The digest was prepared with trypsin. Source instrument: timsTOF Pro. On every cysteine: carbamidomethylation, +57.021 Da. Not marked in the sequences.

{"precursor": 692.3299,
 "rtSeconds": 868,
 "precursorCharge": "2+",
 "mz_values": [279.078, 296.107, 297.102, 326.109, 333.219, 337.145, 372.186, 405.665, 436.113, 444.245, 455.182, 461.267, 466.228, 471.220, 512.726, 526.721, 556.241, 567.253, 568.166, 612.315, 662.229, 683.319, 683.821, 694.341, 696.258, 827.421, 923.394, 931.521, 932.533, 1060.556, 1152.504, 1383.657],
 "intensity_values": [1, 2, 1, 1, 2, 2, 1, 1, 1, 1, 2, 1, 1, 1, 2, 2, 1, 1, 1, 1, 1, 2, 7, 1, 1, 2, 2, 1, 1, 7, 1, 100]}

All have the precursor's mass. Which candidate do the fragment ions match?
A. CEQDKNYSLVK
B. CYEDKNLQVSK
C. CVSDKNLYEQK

B.

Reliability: secure
Ions assigned:
  296.107 a2
  333.219 y3
  405.665 b6(2+)
  444.245 y4-NH3
  461.267 y4
  567.253 b9-NH3(2+)
  568.166 b4
  612.315 y10(2+)
  683.319 parent-H2O(2+)
  683.821 parent-NH3(2+)
  696.258 b5
  923.394 b7
  931.521 y8
  1060.556 y9
  1383.657 parent